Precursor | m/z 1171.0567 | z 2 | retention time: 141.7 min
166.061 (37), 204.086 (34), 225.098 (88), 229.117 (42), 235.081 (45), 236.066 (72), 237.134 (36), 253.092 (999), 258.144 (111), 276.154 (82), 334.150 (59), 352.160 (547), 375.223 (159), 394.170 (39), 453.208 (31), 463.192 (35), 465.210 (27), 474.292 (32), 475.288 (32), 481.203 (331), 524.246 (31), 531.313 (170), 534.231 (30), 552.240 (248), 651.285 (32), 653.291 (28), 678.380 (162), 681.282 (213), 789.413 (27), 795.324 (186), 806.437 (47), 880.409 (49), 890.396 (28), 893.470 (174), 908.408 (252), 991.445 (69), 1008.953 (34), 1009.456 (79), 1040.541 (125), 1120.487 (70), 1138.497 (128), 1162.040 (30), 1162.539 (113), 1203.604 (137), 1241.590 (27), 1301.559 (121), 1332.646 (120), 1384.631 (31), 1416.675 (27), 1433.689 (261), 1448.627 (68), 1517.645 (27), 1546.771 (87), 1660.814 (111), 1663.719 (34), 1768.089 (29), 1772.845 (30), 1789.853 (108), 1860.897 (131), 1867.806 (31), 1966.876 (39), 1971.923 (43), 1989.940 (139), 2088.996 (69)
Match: DHVEAENLTEYFSQFGVVEK
ID confidence: 0.99
Modifications: none | Error: +3.3 ppm | Intensity explained: 95% | Bond coverage: 17 of 19 | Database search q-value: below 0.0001 | Source protein: RRM domain-containing protein (A0A671Y6Y4) | Order taken from the database: D1-H2, E19-K20
Marked peaks:
166.061 37 ?
204.086 34 ?
225.098 88 a2
229.117 42 int VE
235.081 45 b2-H2O
236.066 72 ?
237.134 36 int HV
253.092 999 b2
258.144 111 y2-H2O
276.154 82 y2
334.150 59 b3-H2O
352.160 547 b3
375.223 159 y3
394.170 39 ?
453.208 31 a4
463.192 35 b4-H2O
465.210 27 ?
474.292 32 y4
475.288 32 ?
481.203 331 b4
524.246 31 a5
531.313 170 y5
534.231 30 b5-H2O
552.240 248 b5
651.285 32 b11^2+
653.291 28 a6
678.380 162 y6
681.282 213 b6
789.413 27 y7-NH3
795.324 186 b7
806.437 47 y7
880.409 49 a8
890.396 28 b8-H2O
893.470 174 y8
908.408 252 b8
991.445 69 b9-H2O
1008.953 34 ?
1009.456 79 b9
1040.541 125 y9
1120.487 70 b10-H2O
1138.497 128 b10
1162.040 30 parent-H2O^2+
1162.539 113 parent-NH3^2+
1203.604 137 y10
1241.590 27 ?
1301.559 121 b11
1332.646 120 y11
1384.631 31 ?
1416.675 27 y12-NH3
1433.689 261 y12
1448.627 68 b12
1517.645 27 b13-H2O
1546.771 87 y13
1660.814 111 y14
1663.719 34 b14
1768.089 29 ?
1772.845 30 y15-NH3
1789.853 108 y15
1860.897 131 y16
1867.806 31 b16
1966.876 39 b17
1971.923 43 y17-H2O
1989.940 139 y17
2088.996 69 y18

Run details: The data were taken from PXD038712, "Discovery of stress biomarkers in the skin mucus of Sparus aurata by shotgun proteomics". The biological material was derived from Sparus aurata. The peptides come from proteins digested with trypsin. Tandem mass spectra were obtained on Q Exactive.